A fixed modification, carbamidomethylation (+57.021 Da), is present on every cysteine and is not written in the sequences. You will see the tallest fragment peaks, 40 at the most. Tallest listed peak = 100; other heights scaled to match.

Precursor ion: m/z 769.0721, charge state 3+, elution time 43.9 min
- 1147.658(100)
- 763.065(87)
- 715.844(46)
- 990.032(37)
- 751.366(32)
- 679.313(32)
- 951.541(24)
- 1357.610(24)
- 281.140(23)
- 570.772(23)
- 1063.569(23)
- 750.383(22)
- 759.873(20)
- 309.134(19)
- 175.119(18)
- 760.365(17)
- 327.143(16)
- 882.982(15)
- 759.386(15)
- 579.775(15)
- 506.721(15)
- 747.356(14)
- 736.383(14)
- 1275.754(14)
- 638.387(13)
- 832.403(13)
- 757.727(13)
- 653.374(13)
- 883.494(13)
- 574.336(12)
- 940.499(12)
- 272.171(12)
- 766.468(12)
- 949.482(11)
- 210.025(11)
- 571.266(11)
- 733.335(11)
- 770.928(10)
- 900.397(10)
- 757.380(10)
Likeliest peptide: (+42.01)-HFVDSHHQKPVNAIIEHVR (0.75)
Observed mass: 2304.194 Da
Interpreted peaks:
| m/z | ion |
|---|---|
| 175.12 | y1 |
| 309.13 | b2-H2O |
| 327.14 | b2 |
| 506.72 | b8-H2O 2+ |
| 570.77 | b9-H2O 2+ |
| 571.27 | b9-NH3 2+ |
| 574.34 | y10 2+ |
| 579.78 | b9 2+ |
| 638.39 | y11 2+ |
| 653.37 | y5 |
| 763.07 | precursor-H2O 3+ |
| 766.47 | y6 |
| 770.93 | y13 2+ |
| 882.98 | y15 2+ |
| 940.50 | y16 2+ |
| 951.54 | y8 |
| 990.03 | y17 2+ |
| 1063.57 | y18 2+ |
| 1147.66 | y10 |
| 1275.75 | y11 |

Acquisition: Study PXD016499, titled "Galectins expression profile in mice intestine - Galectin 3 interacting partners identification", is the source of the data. organism=Mus musculus. Protein digestion was performed with trypsin. Tandem mass spectra were obtained by HCD.